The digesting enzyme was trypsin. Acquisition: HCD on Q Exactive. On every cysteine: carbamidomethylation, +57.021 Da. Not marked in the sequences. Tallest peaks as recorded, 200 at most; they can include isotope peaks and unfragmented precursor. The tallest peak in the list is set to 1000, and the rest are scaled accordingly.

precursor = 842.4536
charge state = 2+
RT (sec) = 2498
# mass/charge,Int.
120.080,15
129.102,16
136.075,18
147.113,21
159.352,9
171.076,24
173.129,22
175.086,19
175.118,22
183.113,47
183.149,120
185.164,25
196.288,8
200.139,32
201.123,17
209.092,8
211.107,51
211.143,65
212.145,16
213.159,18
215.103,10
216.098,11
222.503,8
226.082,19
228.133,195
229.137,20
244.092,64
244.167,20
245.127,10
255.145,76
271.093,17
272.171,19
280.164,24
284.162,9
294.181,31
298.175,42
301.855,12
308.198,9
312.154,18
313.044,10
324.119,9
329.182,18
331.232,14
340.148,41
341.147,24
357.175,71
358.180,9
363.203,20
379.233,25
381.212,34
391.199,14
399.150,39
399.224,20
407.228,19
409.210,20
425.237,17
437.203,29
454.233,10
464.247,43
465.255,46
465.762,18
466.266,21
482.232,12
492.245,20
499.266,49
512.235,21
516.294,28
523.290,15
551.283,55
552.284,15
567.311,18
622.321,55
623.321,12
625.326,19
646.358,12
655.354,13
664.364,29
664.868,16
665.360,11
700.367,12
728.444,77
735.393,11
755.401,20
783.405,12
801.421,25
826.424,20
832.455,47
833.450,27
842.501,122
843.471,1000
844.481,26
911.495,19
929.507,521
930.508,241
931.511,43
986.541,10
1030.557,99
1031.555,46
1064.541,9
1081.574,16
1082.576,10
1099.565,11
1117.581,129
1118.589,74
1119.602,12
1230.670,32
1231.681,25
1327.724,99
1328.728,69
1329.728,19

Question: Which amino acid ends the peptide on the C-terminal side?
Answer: Lysine, symbol K.

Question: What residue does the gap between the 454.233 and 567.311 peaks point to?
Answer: Subtraction gives 113.078, which matches the residue mass of leucine or isoleucine (L/I) (113.084).

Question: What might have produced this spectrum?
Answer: LNEPLSTPPLASGPYK (99%)

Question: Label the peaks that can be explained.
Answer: 129.102 [y1-H2O]; 136.075 [imm Y]; 147.113 [y1]; 173.129 [internal LS-CO]; 183.113 [internal LS-H2O]; 183.149 [internal PL-CO]; 200.139 [a2]; 201.123 [internal LS]; 211.107 [b2-NH3]; 211.143 [internal PL]; 212.145 [internal PL+i]; 216.098 [internal ASG]; 226.082 [internal NE-H2O]; 228.133 [b2]; 229.137 [b2+i]; 244.092 [internal NE]; 280.164 [internal PLS-H2O]; 298.175 [internal PLS]; 308.198 [internal PPL]; 329.182 [a3]; 340.148 [b3-NH3]; 341.147 [internal NEP]; 357.175 [b3]; 358.180 [b3+i]; 379.233 [internal PPLA]; 399.224 [internal PLST]; 407.228 [y3]; 437.203 [b4-NH3]; 454.233 [b4]; 464.247 [y4]; 465.255 [y9²⁺]; 466.266 [internal PPLAS]; 523.290 [internal PPLASG]; 551.283 [y5]; 552.284 [y5+i]; 567.311 [b5]; 622.321 [y6]; 623.321 [y6+i]; 655.354 [y13-H2O²⁺]; 664.364 [y13²⁺]; 664.868 [y13²⁺+i]; 735.393 [y7]; 755.401 [b7]; 832.455 [y8]; 911.495 [y9-H2O]; 929.507 [y9]; 930.508 [y9+i]; 931.511 [y9+2i]; 1030.557 [y10]; 1031.555 [y10+i]; 1099.565 [y11-H2O]; 1117.581 [y11]; 1118.589 [y11+i]; 1119.602 [y11+2i]; 1230.670 [y12]; 1231.681 [y12+i]; 1327.724 [y13]; 1328.728 [y13+i]; 1329.728 [y13+2i]

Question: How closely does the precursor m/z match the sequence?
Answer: Expected m/z 842.4512; deviation +2.8 ppm.